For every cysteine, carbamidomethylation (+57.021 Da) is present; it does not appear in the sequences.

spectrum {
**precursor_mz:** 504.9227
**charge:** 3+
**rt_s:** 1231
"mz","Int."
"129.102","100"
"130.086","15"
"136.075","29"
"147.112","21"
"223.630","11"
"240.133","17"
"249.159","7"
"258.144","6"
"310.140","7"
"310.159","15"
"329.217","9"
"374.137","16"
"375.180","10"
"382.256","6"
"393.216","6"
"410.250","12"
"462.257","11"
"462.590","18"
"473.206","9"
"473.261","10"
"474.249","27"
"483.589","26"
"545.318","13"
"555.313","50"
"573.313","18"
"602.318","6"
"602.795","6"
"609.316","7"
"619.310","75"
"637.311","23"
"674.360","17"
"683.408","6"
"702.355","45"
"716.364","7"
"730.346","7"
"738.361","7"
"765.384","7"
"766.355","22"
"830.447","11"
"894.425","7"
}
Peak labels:
y1 +K: 147.112
y3 +M[Oxidation]V: 393.216
y5 +PE: 619.310
y5(2+): 310.159
b3 +RM[Oxidation]A: 375.180
b4 +V: 474.249
b5 +Y: 637.311
b6 +E: 766.355
y1-H2O: 129.102
y1-NH3: 130.086
y3-CH4SO: 329.217
y5-CH4SO: 555.313
y6-CH4SO: 683.408
b4-CH4SO: 410.250
b5-CH4SO: 573.313
b6-CH4SO: 702.355
b7-CH4SO: 830.447
a5: 609.316
a6: 738.361
prec-CH4SO(3+): 483.589
int. PEM[Oxidation]: 374.137
int. PEM[Oxidation]V: 473.206
immonium Y: 136.075
Best candidate: RM[Oxidation]AVYEKPEM[Oxidation]VK
Estimated probability: 99%
Other possibilities: none
PTMs: oxidation on M2 and oxidation on M10; Formula: C65H109N17O20S2; Monoisotopic mass: 1511.7476 Da; Mass error: -0.9 ppm; Share of listed intensity explained: 77%; Bonds covered: 7 of 11; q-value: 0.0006; Protein match: Polysaccharide export protein (Fjoh_0353, A5FN31); Position in protein: 581-592; Species: Flavobacterium johnsoniae; Measured neutral mass: 1511.746 Da; Residues whose order the peaks leave open: R1-A3, P8-E9, M10-V11

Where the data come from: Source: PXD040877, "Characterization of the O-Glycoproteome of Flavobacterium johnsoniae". This one is from Flavobacterium johnsoniae UW101. The sample: strain: UW101; extract: SDS-PAGE gel bands, trypsin digest. Proteolysis: trypsin. Instrument used: Orbitrap Fusion Lumos.